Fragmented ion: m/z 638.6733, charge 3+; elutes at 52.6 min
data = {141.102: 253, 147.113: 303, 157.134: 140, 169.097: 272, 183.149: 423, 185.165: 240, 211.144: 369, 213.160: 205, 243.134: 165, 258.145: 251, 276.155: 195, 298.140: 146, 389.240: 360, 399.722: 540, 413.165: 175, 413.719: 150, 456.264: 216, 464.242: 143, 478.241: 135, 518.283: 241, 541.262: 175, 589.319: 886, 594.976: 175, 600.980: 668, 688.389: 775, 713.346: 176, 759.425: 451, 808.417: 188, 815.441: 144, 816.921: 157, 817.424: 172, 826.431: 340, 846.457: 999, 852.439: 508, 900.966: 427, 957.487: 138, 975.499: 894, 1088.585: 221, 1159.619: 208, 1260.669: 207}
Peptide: LPAEDKTAIESAVAELEK
Confidence: 0.99
Competing matches: -
PTMs: none
Elemental formula: C83H140N20O31
Calculated monoisotopic mass: 1912.9993 Da
Explained intensity: 84%
Bond coverage: 15 of 17
Protein: Chaperone protein DnaK (dnaK, Q7N8Y4)
Protein positions: 557-574
Measured neutral mass: 1912.998 Da
Order not fixed by the main ion series: E4-K6
Labelled peaks: 141.102 (internal-PA-CO), 147.113 (y1), 169.097 (internal-PA), 183.149 (a2), 211.144 (b2), 243.134 (internal-IE), 258.145 (y2-H2O), 276.155 (y2), 298.140 (internal-PAE), 389.240 (y3), 413.165 (internal-PAED), 413.719 (b8++), 518.283 (y4), 541.262 (internal-PAEDK), 589.319 (y5), 600.980 (y17+++), 688.389 (y6), 759.425 (y7), 808.417 (b8-H2O), 816.921 (y15++), 817.424 (y15++ 13C), 826.431 (b8), 846.457 (y8), 852.439 (y16++), 900.966 (y17++), 957.487 (y9-H2O), 975.499 (y9), 1088.585 (y10), 1159.619 (y11), 1260.669 (y12)

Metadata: Organism(s): Photorhabdus laumondii. Peptides were generated by digestion with trypsin. Measurements were performed with Q Exactive as the instrument.